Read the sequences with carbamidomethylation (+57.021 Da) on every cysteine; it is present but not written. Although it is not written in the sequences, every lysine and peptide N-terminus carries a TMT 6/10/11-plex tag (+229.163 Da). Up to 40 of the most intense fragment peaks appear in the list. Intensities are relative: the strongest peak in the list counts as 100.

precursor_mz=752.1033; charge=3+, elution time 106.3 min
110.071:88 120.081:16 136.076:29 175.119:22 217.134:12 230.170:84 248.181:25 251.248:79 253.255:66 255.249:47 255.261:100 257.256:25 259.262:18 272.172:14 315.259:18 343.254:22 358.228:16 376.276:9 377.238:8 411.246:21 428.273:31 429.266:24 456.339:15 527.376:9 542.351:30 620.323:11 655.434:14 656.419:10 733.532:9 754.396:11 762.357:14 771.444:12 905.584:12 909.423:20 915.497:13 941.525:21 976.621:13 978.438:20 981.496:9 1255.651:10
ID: ILAEDGSYTVAGDKK (confidence 99%)
Modified residues: only the fixed ones; Molecular formula: C92[13C]12H171N20[15N]3O31; Calculated monoisotopic mass: 2253.2825 Da; Precursor mass error: +2.5 ppm; Backbone bonds with an ion: 10 of 14; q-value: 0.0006; Protein match: Integrin alpha 9 (MGAL_10B013679, A0A8B6HJY6); Position in protein: 542-556; Taxon: Mytilus galloprovincialis; Precursor neutral mass: 2253.288 Da; Residues whose order the peaks leave open: G6-S7, Y8-V10, G12-D13
Fragment annotation: 136.076 (immonium Y), 230.170 (tag ion), 315.259 (a1), 343.254 (b1), 376.276 (y1), 456.339 (b2), 527.376 (b3), 656.419 (b4), 733.532 (y2), 771.444 (b5), 905.584 (y4), 915.497 (b7), 976.621 (y5)

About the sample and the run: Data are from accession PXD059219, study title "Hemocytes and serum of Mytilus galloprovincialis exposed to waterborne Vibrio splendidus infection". The biological source of the sample is Mytilus galloprovincialis. Conditions of this sample: run type: fraction series; material: hemocytes; tmt mix: 5 control and 5 Vibrio splendidus infected pools; fraction: high pH fraction 5. The sample was digested using trypsin. Spectra were acquired on LTQ Orbitrap Elite.